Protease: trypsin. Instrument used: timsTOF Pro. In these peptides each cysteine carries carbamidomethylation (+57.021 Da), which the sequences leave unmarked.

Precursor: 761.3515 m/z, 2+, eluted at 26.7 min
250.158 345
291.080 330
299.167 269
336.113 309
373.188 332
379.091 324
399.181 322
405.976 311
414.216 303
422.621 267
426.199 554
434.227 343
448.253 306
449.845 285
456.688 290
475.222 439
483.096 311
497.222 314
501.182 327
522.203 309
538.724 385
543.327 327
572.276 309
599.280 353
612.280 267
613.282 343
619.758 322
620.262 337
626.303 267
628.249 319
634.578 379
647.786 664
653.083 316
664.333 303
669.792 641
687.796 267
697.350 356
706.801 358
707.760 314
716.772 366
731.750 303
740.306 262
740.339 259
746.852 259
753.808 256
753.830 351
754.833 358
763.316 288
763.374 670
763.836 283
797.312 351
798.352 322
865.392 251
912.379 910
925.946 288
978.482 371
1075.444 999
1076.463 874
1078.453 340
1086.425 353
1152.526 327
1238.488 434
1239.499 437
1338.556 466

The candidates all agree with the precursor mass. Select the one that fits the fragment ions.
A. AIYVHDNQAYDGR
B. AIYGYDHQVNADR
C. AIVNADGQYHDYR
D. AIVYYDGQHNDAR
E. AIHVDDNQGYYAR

D, that is, AIVYYDGQHNDAR. b and y ions matched: 1 for A, 1 for B, 1 for C, 7 for D and 1 for E.

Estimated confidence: almost certain, 99%
Explained peaks:
| m/z | ion |
|---|---|
| 399.181 | y7++ |
| 475.222 | y4+ |
| 612.280 | y5+ |
| 619.758 | y10++ |
| 620.262 | y10++ isotope |
| 740.339 | y6+ |
| 912.379 | y8+ |
| 1075.444 | y9+ |